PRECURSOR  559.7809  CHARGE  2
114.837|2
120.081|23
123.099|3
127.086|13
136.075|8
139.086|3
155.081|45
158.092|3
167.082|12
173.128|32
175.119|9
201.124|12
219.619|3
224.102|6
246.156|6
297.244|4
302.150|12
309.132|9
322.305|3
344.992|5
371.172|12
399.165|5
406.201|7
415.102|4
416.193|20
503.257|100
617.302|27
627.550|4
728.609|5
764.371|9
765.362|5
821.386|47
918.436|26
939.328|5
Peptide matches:
1. LSPGFNPSGSR	very high
Mods: none
Elemental formula: C48H75N15O16
Mass error: -3.9 ppm
Explained intensity: 79%
Backbone bonds with an ion: 7 of 10
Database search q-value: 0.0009
Neutral mass: 1117.547 Da
Assignments:
120.081  Imm-F
127.086  int(PG-CO)
155.081  int(PG)
158.092  y1-NH3
173.128  a2
175.119  y1
201.124  b2
302.150  y3-NH3
406.201  y4
416.193  int(PGFN)
503.257  y5
617.302  y6
764.371  y7
821.386  y8
918.436  y9

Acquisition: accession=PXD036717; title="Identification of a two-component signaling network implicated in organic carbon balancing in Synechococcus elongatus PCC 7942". Source organism: Synechococcus elongatus PCC 7942 = FACHB-805. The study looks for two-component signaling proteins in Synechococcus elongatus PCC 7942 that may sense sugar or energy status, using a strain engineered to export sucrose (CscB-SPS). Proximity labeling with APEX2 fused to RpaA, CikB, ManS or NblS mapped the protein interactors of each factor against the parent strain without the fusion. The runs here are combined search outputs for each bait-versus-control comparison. The sample: strain: PCC 7942; material: cells; genotype: sucrose export strain (CscB-SPS); extract: streptavidin-enriched biotinylated proteins; comparison: ManS-APEX2 bait versus parent strain without fusion. Proteolysis was carried out with trypsin. Acquired on Q Exactive. These are deconvoluted peaks, so an ion of higher charge, the precursor included, can appear at its 1+ m/z.